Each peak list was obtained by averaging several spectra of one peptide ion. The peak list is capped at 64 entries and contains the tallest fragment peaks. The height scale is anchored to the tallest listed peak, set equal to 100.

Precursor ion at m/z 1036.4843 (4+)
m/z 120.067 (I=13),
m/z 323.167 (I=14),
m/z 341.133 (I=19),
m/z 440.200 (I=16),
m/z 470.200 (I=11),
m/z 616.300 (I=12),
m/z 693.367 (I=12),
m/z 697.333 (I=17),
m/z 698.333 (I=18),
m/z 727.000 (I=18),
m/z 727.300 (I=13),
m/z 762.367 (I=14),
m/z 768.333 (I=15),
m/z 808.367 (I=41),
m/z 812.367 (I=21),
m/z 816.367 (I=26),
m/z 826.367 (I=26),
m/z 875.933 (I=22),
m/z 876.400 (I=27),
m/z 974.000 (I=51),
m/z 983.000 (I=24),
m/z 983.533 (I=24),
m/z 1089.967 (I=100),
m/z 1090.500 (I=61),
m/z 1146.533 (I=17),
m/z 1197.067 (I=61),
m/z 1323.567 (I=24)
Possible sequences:
1. EPSFHLDPPQFVENITLPENVGFPDTYQDHNENFR 60%
Assigned peaks: 693.367 b6-H2O, 697.333 internal-PSFHLD, 727.000 y18^3, 762.367 b13^2, 768.333 y12^2, 808.367 b7-H2O, 816.367 y6, 826.367 b7, 875.933 b15^2, 974.000 b17-H2O^2, 983.000 b17^2, 1089.967 y18^2, 1146.533 y19^2, 1197.067 y20^2, 1323.567 y10

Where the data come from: The sample analysed here came from Rattus norvegicus. Fragmentation = CID.